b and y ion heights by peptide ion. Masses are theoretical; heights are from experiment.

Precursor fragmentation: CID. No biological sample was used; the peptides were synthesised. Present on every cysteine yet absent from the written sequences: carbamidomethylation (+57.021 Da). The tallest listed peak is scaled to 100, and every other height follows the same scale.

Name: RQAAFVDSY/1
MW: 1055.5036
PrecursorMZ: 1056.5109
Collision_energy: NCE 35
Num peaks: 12
356.204 1 b3+
384.140 1 y3+
427.241 1 b4+
483.209 1 y4+
574.310 1 b5+
630.277 1 y5+
673.378 4 b6+
701.314 1 y6+
772.351 1 y7+
788.405 100 b7+
875.437 4 b8+
900.410 1 y8+

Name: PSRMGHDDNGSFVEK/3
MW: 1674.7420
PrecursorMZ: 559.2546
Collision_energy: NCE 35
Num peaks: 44
171.100 1 b3++
185.092 4 b2+
188.116 1 y3++
236.620 2 b4++
265.131 2 b5++
276.155 13 y2+
305.166 4 y5++
333.661 60 b6++
333.676 60 y6++
341.193 10 b3+
375.224 14 y3+
391.174 74 b7++
448.688 56 b8++
472.234 13 b4+
505.709 65 b9++
505.725 65 y9++
522.292 31 y4+
529.255 29 b5+
534.220 30 b10++
574.254 9 y10++
577.736 25 b11++
602.765 10 y11++
609.324 13 y5+
651.270 83 b12++
666.314 64 b6+
666.346 64 y6+
668.285 15 y12++
700.804 45 b13++
746.336 19 y13++
765.326 100 b14++
780.389 61 y7+
781.341 84 b7+
789.852 42 y14++
895.416 39 y8+
896.368 23 b8+
1010.411 28 b9+
1010.443 28 y9+
1067.432 1 b10+
1147.501 1 y10+
1154.464 2 b11+
1204.523 1 y11+
1301.533 2 b12+
1335.563 1 y12+
1400.601 1 b13+

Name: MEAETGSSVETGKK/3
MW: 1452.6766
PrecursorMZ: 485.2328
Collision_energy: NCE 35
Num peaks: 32
138.108 1 y2++
147.113 1 y1+
217.142 1 y4++
261.090 23 b2+
275.208 1 y2+
281.663 1 y5++
331.198 1 y6++
332.127 4 b3+
332.229 4 y3+
374.714 1 y7++
418.230 1 y8++
433.277 5 y4+
446.740 4 y9++
461.170 2 b4+
497.264 13 y10++
561.786 9 y11++
562.218 12 b5+
562.320 12 y5+
619.239 1 b6+
661.825 100 y13++
706.271 1 b7+
748.420 1 y7+
793.303 1 b8+
835.452 1 y8+
892.372 1 b9+
892.473 1 y9+
993.521 1 y10+
1021.414 1 b10+
1122.462 1 b11+
1122.564 1 y11+
1179.483 1 b12+
1193.601 1 y12+

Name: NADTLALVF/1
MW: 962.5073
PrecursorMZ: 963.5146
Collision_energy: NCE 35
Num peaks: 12
301.114 1 b3+
378.239 1 y3+
402.162 1 b4+
449.276 1 y4+
515.246 1 b5+
562.360 2 y5+
586.283 4 b6+
663.408 2 y6+
699.367 20 b7+
778.435 1 y7+
798.436 100 b8+
849.472 1 y8+

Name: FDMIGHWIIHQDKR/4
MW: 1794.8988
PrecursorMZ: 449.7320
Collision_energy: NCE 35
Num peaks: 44
140.085 1 y3+++
152.111 1 y2++
175.119 3 y1+
228.458 1 y5+++
263.103 22 b2+
266.152 1 y6+++
273.653 1 y4++
303.214 10 y2+
303.847 2 y7+++
342.183 1 y5++
351.157 2 b6++
394.143 4 b3+
398.725 1 y6++
411.560 3 y9+++
417.543 2 b10+++
418.241 2 y3+
430.567 37 y10+++
455.267 1 y7++
460.229 1 b11+++
468.262 23 y11+++
498.571 2 b12+++
500.739 1 b8++
507.227 4 b4+
511.942 100 y12+++
541.270 1 b13+++
546.299 2 y4+
548.307 10 y8++
550.284 66 y13+++
557.281 1 b9++
564.249 1 b5+
616.836 11 y9++
625.811 1 b10++
645.347 13 y10++
683.358 1 y5+
701.889 2 y11++
747.353 1 b12++
767.409 1 y12++
796.442 1 y6+
811.401 1 b13++
909.526 1 y7+
1000.471 1 b8+
1095.606 1 y8+
1113.555 1 b9+
1232.665 1 y9+

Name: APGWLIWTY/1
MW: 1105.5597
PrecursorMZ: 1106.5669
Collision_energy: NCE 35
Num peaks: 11
412.198 7 b4+
469.208 4 y3+
525.282 34 b5+
582.292 1 y4+
638.366 94 b6+
695.376 6 y5+
824.445 100 b7+
881.456 10 y6+
925.493 46 b8+
938.477 2 y7+
1035.530 7 y8+

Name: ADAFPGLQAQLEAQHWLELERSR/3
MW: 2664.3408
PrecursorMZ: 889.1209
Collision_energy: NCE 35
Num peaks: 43
258.108 1 b3+
262.151 1 y2+
274.151 1 y4++
395.214 1 y6++
405.177 2 b4+
418.252 1 y3+
502.230 1 b5+
544.796 1 y8++
547.295 1 y4+
559.251 1 b6+
613.325 1 y9++
660.379 1 y5+
672.335 2 b7+
677.355 1 y10++
712.873 1 y11++
777.395 2 y12++
789.389 1 b15++
789.421 1 y6+
800.394 4 b8+
833.937 4 y13++
871.431 21 b9+
902.505 1 y7+
933.484 7 y15++
938.971 1 b17++
997.514 10 y16++
999.489 1 b10+
1003.492 1 b18++
1054.056 4 y17++
1082.567 7 y18++
1088.585 1 y8+
1112.573 1 b11+
1124.555 1 b20++
1131.093 100 y19++
1202.606 1 b21++
1204.627 3 y20++
1225.644 1 y9+
1241.616 1 b12+
1297.659 1 y22++
1353.702 1 y10+
1424.739 1 y11+
1553.782 1 y12+
1763.850 1 b16+
1794.925 1 y14+

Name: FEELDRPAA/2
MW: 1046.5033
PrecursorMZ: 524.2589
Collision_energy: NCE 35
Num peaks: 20
161.092 1 y2+
258.145 14 y3+
265.140 1 y5++
277.118 63 b2+
321.682 1 y6++
386.203 1 y7++
406.161 26 b3+
414.246 21 y4+
444.217 2 b7++
450.725 2 y8++
479.735 36 b8++
519.245 1 b4+
529.273 5 y5+
634.272 7 b5+
642.357 36 y6+
771.400 100 y7+
790.373 25 b6+
887.426 1 b7+
900.442 3 y8+
958.463 1 b8+